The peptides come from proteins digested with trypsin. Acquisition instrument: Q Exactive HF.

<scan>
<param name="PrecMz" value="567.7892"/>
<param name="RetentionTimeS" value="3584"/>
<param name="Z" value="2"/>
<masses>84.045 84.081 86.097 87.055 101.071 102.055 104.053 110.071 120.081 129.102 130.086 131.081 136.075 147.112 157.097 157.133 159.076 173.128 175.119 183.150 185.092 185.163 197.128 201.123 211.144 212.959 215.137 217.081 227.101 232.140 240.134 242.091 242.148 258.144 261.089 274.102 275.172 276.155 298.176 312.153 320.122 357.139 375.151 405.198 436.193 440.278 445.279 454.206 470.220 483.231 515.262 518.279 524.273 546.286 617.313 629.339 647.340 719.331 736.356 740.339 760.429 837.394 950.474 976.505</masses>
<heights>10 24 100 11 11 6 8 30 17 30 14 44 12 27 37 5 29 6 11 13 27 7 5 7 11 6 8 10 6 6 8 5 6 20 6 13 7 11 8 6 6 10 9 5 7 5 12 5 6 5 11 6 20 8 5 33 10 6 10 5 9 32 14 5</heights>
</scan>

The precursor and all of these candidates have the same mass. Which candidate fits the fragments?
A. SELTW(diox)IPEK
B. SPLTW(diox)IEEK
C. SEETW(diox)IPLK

Best fit: B
Match counts for b and y ions: 4 for A, 10 for B and 3 for C.

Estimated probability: 90%
Fragment annotation: E-H2O immonium at 84.045, K-NH3 immonium at 84.081, L/I immonium at 86.097, E immonium at 102.055, y_1-H2O at 129.102, y_1-NH3 at 130.086, y_1 at 147.112, a_2 at 157.097, int(PL-CO) at 183.150, b_2 at 185.092, int(LT-H2O) at 197.128, int(PL) at 211.144, int(LT) at 215.137, y_2-H2O at 258.144, y_2 at 276.155, b_3 at 298.176, int(TW(diox)) at 320.122, y_3 at 405.198, y_8-H2O++ at 515.262, y_4 at 518.279, y_8++ at 524.273, y_5-NH3 at 719.331, y_5 at 736.356, y_6 at 837.394, y_7 at 950.474